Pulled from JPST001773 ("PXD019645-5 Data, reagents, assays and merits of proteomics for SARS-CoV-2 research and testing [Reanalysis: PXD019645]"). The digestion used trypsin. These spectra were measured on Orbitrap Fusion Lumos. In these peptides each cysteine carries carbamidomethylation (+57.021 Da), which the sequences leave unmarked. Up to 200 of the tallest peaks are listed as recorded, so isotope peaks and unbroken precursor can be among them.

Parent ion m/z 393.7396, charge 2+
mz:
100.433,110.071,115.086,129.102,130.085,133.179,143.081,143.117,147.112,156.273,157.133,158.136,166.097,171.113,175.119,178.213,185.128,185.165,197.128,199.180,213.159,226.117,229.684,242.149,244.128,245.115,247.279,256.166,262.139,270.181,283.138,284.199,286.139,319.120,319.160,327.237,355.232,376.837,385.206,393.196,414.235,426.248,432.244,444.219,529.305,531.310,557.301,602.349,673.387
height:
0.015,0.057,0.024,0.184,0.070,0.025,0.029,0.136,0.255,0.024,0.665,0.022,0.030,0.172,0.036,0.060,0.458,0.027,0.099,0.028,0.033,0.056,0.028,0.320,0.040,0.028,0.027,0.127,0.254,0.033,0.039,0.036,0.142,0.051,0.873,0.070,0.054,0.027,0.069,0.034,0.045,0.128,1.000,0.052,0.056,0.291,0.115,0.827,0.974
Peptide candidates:
1) IAAVLGDK	very high
PTMs: none
Formula: C35H63N9O11
Theoretical neutral mass: 785.4647 Da
Matched intensity: 88%
Cleavages seen: 7 of 7
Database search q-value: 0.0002
Stretches of unproven order: none
Marked peaks: 432.244: y4, 673.387: y7, 319.160: y3, 602.349: y6, 157.133: a2, 185.128: b2, 242.149: AAV internal, 531.310: y5, 147.112: y1, 262.139: y2, 129.102: y1-H2O, 171.113: AV internal, 286.139: LGD internal, 143.117: AV-CO internal, 256.166: b3, 327.237: a4, 130.085: y1-NH3, 385.206: VLGD internal, 355.232: b4, 414.235: y4-H2O, 244.128: y2-H2O, 284.199: AVL internal, 270.181: VLG internal, 213.159: VL internal, 143.081: AA internal, 245.115: y2-NH3, 185.165: VL-CO internal, 115.086: AA-CO internal, 158.136: a2 iso1